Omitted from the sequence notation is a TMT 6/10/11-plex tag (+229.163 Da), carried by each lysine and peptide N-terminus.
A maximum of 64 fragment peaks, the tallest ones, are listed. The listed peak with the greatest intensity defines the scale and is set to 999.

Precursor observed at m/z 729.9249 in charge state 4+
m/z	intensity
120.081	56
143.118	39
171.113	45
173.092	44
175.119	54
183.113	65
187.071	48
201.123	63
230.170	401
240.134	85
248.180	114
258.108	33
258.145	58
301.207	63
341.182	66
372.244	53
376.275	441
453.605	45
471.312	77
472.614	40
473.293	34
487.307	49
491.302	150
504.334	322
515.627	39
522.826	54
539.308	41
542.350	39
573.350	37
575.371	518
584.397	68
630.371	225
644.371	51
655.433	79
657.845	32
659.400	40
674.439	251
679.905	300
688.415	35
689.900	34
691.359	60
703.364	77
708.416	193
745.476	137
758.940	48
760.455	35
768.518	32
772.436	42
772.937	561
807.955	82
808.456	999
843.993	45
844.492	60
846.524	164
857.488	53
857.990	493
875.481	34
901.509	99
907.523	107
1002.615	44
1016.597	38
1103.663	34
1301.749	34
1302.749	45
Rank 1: TKEQVTNVGEAVVTGVTAVAQK
Estimated probability: 99%
Could also be: none found
Mods: only the fixed ones | Formula: C119[13C]12H225N30[15N]3O40 | Calculated monoisotopic mass: 2915.6900 Da | Cleavages seen: 17 of 21 | Protein: Gamma-synuclein (SNCA, A0A3Q2HXE8) | Organism: Equus caballus | Observed mass: 2915.670 Da
Annotation: internal AV-CO 143.118, internal AV 171.113, internal TA 173.092, internal VT-H2O 183.113, internal GE 187.071, internal VT 201.123, intact tag 230.170, internal VTG-H2O 240.134, internal EQ 258.108, internal VTG 258.145, y1 376.275, b4++ 473.293, y2-NH3 487.307, y2 504.334, b5++ 522.826, b6++ 573.350, y3 575.371, b7++ 630.371, y4 674.439, b8++ 679.905, b9++ 708.416, y5 745.476, b10++ 772.937, b11++ 808.456, y6 846.524, b12++ 857.990, b13++ 907.523, y8 1002.615, y9 1103.663

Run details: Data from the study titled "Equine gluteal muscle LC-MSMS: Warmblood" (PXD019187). Sample species: Equus caballus. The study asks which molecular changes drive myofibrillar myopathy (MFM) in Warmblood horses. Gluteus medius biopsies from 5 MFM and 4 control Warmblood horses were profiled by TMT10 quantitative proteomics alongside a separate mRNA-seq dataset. Sample details: strain: Warmblood; material: gluteus medius muscle; mixed groups: myofibrillar myopathy and control horses in one TMT10 set; extract: RIPA buffer protein extract, tryptic peptides. Proteins were subjected to digestion with trypsin. Data were collected on Q Exactive HF.